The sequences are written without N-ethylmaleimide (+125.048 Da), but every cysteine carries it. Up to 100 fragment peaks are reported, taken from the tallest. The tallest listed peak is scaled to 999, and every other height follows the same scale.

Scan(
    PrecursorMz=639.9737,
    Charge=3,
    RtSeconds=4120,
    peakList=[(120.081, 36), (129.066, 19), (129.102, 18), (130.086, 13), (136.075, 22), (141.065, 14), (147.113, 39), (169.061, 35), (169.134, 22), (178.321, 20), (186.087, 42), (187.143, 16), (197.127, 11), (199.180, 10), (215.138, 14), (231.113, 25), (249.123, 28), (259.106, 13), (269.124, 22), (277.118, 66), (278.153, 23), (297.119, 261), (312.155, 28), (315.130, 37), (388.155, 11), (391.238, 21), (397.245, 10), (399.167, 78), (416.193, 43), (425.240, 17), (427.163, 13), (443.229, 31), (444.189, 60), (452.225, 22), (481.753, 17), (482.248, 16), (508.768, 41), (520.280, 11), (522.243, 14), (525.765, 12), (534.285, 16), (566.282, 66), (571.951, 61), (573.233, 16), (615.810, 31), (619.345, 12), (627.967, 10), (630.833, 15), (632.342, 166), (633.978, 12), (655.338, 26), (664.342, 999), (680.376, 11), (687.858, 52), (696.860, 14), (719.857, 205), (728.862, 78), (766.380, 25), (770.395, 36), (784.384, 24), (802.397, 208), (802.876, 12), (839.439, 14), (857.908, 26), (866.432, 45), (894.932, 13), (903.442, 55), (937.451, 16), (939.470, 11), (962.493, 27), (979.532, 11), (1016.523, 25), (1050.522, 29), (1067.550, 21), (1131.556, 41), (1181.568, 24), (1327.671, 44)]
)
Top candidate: EGQFEPVDLHM(+15.99)VELMK [0.99]
Modifications: oxidation on M11; Formula: C84H132N20O27S2; Calculated mass: 1916.9012 Da; Error: -1.0 ppm; Share of listed intensity explained: 81%; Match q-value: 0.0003; Neutral mass: 1916.899 Da
Interpreted peaks: 120.081 -> immonium F, 129.102 -> y1-H2O, 130.086 -> y1-NH3, 147.113 -> y1, 169.061 -> b2-H2O, 169.134 -> int(PV-CO), 186.087 -> int(GQ), 197.127 -> int(PV), 249.123 -> int(FE-CO), 259.106 -> int(FE-H2O), 277.118 -> int(FE), 278.153 -> y2, 297.119 -> b3-H2O, 312.155 -> int(PVD), 315.130 -> b3, 391.238 -> y3, 425.240 -> int(PVDL), 444.189 -> b4-H2O, 452.225 -> y7²⁺, 508.768 -> y8²⁺, 520.280 -> y4, 534.285 -> y9-CH4SO²⁺, 566.282 -> y9²⁺, 573.233 -> b5-H2O, 615.810 -> y10²⁺, 619.345 -> y5, 632.342 -> y11-CH4SO²⁺, 633.978 -> p-H2O³⁺, 655.338 -> y11-H2O²⁺, 664.342 -> y11²⁺, 696.860 -> y12-CH4SO²⁺, 719.857 -> y12-H2O²⁺, 728.862 -> y12²⁺, 766.380 -> y6, 770.395 -> y13-CH4SO²⁺, 802.397 -> y13²⁺, 839.439 -> y7-CH4SO, 857.908 -> y14-NH3²⁺, 866.432 -> y14²⁺, 894.932 -> y15²⁺, 903.442 -> y7, 1016.523 -> y8, 1067.550 -> y9-CH4SO, 1131.556 -> y9, 1327.671 -> y11

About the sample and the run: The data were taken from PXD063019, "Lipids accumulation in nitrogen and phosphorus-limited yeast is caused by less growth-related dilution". Species listed for the study: Yarrowia lipolytica and Rhodotorula toruloides. Recorded for this sample: strain: IFO0880; material: cells; method: label-free data-dependent acquisition, Orbitrap Fusion Lumos. The digest was prepared with trypsin. Fragmented by HCD.